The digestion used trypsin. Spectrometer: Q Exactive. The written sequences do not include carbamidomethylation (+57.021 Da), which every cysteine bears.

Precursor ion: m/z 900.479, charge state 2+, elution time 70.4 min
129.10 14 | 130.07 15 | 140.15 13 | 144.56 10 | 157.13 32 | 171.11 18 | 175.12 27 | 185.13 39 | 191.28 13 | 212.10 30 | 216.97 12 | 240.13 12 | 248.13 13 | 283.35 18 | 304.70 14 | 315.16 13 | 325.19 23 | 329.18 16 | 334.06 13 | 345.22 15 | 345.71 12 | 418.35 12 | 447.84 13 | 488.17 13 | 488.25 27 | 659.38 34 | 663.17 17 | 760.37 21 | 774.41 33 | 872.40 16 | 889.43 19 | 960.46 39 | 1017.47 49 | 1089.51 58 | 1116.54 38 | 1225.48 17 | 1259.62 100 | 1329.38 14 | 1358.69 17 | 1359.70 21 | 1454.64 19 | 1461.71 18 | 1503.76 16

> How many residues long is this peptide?
Residue count: 17.

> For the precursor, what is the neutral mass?
First m/z − 1.00728, then × 2: 1798.943 Da.

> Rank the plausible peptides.
AILGSVGIEADDERLNK
How sure: 99%
Other candidates: none

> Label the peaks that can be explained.
129.10	y1-H2O
157.13	a2
185.13	b2
659.38	y5
774.41	y6
872.40	y7-NH3
889.43	y7
960.46	y8
1089.51	y9
1259.62	y11
1358.69	y12
1359.70	y12 isotope
Apparently also in the isolation window: IMDPNIVGAEHYDVAR (2+), giving y1 175.12, y3 345.22, y6 760.37, y9 1017.47, y10 1116.54